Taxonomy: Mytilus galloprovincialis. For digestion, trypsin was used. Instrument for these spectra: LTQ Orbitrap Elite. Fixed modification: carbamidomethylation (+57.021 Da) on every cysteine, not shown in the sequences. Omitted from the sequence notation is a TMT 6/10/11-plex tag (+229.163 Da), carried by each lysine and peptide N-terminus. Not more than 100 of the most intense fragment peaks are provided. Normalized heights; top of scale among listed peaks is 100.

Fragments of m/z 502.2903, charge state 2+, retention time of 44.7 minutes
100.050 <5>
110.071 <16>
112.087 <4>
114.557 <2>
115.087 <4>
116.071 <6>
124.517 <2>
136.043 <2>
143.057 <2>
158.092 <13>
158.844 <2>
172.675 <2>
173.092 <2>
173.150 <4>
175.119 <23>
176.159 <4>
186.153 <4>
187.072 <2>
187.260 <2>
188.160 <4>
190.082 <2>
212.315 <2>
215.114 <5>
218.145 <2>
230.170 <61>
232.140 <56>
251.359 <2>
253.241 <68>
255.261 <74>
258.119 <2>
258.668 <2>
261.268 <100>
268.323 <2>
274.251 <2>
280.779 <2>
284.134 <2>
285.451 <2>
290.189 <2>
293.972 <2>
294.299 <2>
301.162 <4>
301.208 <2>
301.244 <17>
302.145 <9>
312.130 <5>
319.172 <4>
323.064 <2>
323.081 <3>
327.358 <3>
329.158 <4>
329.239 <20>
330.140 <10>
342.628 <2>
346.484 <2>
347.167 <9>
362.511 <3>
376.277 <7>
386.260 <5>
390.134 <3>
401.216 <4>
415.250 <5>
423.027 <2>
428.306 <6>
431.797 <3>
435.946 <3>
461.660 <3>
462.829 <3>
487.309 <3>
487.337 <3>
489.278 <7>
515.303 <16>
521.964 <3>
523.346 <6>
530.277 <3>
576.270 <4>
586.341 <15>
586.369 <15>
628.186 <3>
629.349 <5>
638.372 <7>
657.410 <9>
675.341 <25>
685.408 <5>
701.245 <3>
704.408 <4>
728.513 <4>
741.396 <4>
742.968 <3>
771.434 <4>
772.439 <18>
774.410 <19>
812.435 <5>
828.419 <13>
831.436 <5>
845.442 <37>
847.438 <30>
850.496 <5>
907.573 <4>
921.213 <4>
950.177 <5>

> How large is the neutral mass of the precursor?
A neutral mass of 1002.566 Da follows from (m/z − 1.00728) × 2.

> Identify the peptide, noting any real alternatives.
VGEAVSGR
How sure: confident, 99%
Next best: none

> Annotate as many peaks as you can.
ion	m/z
y1 +R	175.119
y2 +G	232.140
y3 +S	319.172
y5 +AV	489.278
y7 +GE	675.341
b1 +V	329.239
b2 +G	386.260
b3 +E	515.303
b4 +A	586.341
b5 +V	685.408
b6 +S	772.439
y1-NH3	158.092
y2-NH3	215.114
y3-H2O	301.162
y3-NH3	302.145
y4-NH3	401.216
a1	301.244
a3	487.309
a5	657.410
Imm-R-NH3	112.087
cleaved tag	230.170

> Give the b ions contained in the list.
b1, b2, b3, b4, b5 and b6.

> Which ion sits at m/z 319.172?
Ion: y3. m/z: 319.172. Corresponds to the last 3 residues (SGR), charge 1+.

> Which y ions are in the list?
y1, y2, y3, y5 and y7.